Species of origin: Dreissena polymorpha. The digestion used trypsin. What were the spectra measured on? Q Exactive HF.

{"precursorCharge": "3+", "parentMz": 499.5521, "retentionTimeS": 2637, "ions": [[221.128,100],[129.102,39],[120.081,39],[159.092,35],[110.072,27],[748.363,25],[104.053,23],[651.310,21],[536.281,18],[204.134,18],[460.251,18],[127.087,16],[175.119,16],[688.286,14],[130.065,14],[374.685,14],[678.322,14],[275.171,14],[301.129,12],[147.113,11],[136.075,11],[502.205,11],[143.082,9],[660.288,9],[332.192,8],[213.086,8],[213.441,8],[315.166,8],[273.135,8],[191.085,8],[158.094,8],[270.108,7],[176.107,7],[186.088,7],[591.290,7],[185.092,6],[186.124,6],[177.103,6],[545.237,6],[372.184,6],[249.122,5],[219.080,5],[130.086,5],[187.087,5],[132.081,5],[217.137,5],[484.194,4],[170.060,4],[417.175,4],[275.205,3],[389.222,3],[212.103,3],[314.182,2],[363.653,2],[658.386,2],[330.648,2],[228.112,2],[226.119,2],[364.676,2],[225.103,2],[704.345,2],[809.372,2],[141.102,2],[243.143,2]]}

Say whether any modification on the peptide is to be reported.
Nope.

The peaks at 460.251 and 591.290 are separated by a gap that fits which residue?
Gap: 131.039 | Match: methionine (M) | Residue mass: 131.040

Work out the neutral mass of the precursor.
In daltons, 1495.634, from (m/z − 1.00728) × 3.

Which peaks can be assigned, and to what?
y1 +K 147.113; y2 +G 204.134; y3 +A 275.171; y5 +AN 460.251; y6 +M 591.290; y7 +S 678.322; b2 +HY 301.129; b5 +GSG 502.205; b6 +W 688.286; y1-H2O 129.102; y1-NH3 130.086; y2-H2O 186.124; y4-NH3 372.184; b5-H2O 484.194; a2 273.135; a6 660.288; imm. M 104.053; imm. H 110.072; imm. Y 136.075; imm. W 159.092

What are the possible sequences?
HYGSGWMSMANAGK - 0.99

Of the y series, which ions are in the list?
y1, y2, y3, y5, y6 and y7.